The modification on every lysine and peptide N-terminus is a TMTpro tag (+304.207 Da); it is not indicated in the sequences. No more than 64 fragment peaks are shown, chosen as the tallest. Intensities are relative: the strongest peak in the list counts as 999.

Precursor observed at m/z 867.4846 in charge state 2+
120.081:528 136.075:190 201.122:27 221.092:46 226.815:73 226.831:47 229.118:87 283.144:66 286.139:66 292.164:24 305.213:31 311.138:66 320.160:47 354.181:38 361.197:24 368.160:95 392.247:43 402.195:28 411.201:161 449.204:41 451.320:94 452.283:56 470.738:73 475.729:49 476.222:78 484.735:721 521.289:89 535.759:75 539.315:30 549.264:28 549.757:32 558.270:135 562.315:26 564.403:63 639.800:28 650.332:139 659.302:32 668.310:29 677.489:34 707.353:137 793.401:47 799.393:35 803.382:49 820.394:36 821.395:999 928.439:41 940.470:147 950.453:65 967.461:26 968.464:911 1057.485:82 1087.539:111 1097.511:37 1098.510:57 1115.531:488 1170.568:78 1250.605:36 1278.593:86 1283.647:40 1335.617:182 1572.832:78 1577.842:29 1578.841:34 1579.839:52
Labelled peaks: 451.32 y1 +K | 564.40 y2 +L | 677.49 y3 +I | 452.28 b1 +F | 539.32 b2 +S | 799.39 b4 +ME | 928.44 b5 +E | 1057.49 b6 +E | 1170.57 b7 +I | 1283.65 b8 +L | 120.08 immonium F | 305.21 whole tag
Candidate: FSMEEEILK - very likely
Mods: only the fixed ones | Molecular formula: C66[13C]14H130N12[15N]4O23S | Error: -1.2 ppm | Intensity explained: 15% | Backbone bonds with an ion: 7 of 8 | Protein match: Type I restriction enzyme endonuclease subunit (hsdR, Q6MH63) | Protein positions: 552-560 | Species: Bdellovibrio bacteriovorus

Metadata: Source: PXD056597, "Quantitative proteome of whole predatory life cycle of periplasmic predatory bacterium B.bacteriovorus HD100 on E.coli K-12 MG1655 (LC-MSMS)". Sample source (organism): Bdellovibrio bacteriovorus HD100. The sample: strain: HD100 and K-12 MG1655; material: cell pellet; genotype: wild type; medium: Ca/HEPES buffer. The proteins underwent trypsin digestion. Note that the instrument was Orbitrap Fusion Lumos.